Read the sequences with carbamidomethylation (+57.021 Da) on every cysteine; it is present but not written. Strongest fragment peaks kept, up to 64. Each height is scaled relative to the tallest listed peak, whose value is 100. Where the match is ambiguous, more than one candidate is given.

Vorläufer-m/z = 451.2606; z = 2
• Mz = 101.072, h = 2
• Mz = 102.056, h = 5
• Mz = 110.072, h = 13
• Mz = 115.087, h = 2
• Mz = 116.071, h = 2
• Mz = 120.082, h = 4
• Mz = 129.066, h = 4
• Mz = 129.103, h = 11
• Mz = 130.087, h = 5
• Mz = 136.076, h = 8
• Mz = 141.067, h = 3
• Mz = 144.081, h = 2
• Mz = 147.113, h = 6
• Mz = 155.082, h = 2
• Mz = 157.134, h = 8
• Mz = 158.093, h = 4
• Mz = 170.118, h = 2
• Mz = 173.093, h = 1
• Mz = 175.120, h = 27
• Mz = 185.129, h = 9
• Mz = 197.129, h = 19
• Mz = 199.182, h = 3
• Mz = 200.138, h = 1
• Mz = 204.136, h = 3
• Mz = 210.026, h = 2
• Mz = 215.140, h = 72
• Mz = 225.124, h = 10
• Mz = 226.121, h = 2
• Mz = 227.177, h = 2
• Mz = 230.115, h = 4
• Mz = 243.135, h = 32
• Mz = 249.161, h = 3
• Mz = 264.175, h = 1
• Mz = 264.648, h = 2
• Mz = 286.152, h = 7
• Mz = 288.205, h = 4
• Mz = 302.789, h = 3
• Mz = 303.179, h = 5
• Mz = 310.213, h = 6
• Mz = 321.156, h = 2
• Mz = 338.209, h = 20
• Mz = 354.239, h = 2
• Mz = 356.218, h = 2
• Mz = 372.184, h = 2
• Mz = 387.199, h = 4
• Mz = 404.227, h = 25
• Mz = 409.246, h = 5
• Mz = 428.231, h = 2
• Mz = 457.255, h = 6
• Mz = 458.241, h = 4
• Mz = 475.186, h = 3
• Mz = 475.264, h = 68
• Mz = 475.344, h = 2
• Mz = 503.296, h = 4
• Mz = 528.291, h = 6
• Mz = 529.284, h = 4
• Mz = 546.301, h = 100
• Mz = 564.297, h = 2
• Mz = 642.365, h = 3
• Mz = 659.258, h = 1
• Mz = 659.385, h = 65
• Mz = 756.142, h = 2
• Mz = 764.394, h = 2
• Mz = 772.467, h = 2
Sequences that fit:
- ELLAATQR | high
Modifications: none | Molecular formula: C38H68N12O13 | Monoisotopic mass: 900.5029 Da | Precursor neutral mass: 900.507 Da
Fragment annotation:
• Mz = 101.072, h = 2, assignment = Q immonium
• Mz = 102.056, h = 5, assignment = a1
• Mz = 110.072, h = 13, assignment = ?
• Mz = 115.087, h = 2, assignment = ?
• Mz = 116.071, h = 2, assignment = ?
• Mz = 120.082, h = 4, assignment = ?
• Mz = 129.066, h = 4, assignment = ?
• Mz = 129.103, h = 11, assignment = ?
• Mz = 130.087, h = 5, assignment = ?
• Mz = 136.076, h = 8, assignment = ?
• Mz = 141.067, h = 3, assignment = ?
• Mz = 144.081, h = 2, assignment = ?
• Mz = 147.113, h = 6, assignment = ?
• Mz = 155.082, h = 2, assignment = int. AT-H2O
• Mz = 157.134, h = 8, assignment = int. LA-CO
• Mz = 158.093, h = 4, assignment = y1-NH3
• Mz = 170.118, h = 2, assignment = ?
• Mz = 173.093, h = 1, assignment = int. AT
• Mz = 175.120, h = 27, assignment = y1
• Mz = 185.129, h = 9, assignment = int. LA
• Mz = 197.129, h = 19, assignment = ?
• Mz = 199.182, h = 3, assignment = int. LL-CO
• Mz = 200.138, h = 1, assignment = ?
• Mz = 204.136, h = 3, assignment = ?
• Mz = 210.026, h = 2, assignment = ?
• Mz = 215.140, h = 72, assignment = a2
• Mz = 225.124, h = 10, assignment = b2-H2O
• Mz = 226.121, h = 2, assignment = ?
• Mz = 227.177, h = 2, assignment = int. LL
• Mz = 230.115, h = 4, assignment = int. TQ
• Mz = 243.135, h = 32, assignment = b2
• Mz = 249.161, h = 3, assignment = ?
• Mz = 264.175, h = 1, assignment = ?
• Mz = 264.648, h = 2, assignment = y5-H2O++
• Mz = 286.152, h = 7, assignment = y2-NH3
• Mz = 288.205, h = 4, assignment = ?
• Mz = 302.789, h = 3, assignment = ?
• Mz = 303.179, h = 5, assignment = y2
• Mz = 310.213, h = 6, assignment = ?
• Mz = 321.156, h = 2, assignment = ?
• Mz = 338.209, h = 20, assignment = b3-H2O
• Mz = 354.239, h = 2, assignment = ?
• Mz = 356.218, h = 2, assignment = b3
• Mz = 372.184, h = 2, assignment = ?
• Mz = 387.199, h = 4, assignment = y3-NH3
• Mz = 404.227, h = 25, assignment = y3
• Mz = 409.246, h = 5, assignment = b4-H2O
• Mz = 428.231, h = 2, assignment = ?
• Mz = 457.255, h = 6, assignment = y4-H2O
• Mz = 458.241, h = 4, assignment = y4-NH3
• Mz = 475.186, h = 3, assignment = ?
• Mz = 475.264, h = 68, assignment = y4
• Mz = 475.344, h = 2, assignment = ?
• Mz = 503.296, h = 4, assignment = ?
• Mz = 528.291, h = 6, assignment = y5-H2O
• Mz = 529.284, h = 4, assignment = ?
• Mz = 546.301, h = 100, assignment = y5
• Mz = 564.297, h = 2, assignment = ?
• Mz = 642.365, h = 3, assignment = y6-NH3
• Mz = 659.258, h = 1, assignment = ?
• Mz = 659.385, h = 65, assignment = y6
• Mz = 756.142, h = 2, assignment = ?
• Mz = 764.394, h = 2, assignment = ?
• Mz = 772.467, h = 2, assignment = y7

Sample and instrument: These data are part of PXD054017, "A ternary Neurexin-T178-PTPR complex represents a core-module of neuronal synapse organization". Organisms in this study: Mus musculus and Rattus norvegicus. Digestion protease: trypsin. Fragmentation type: HCD.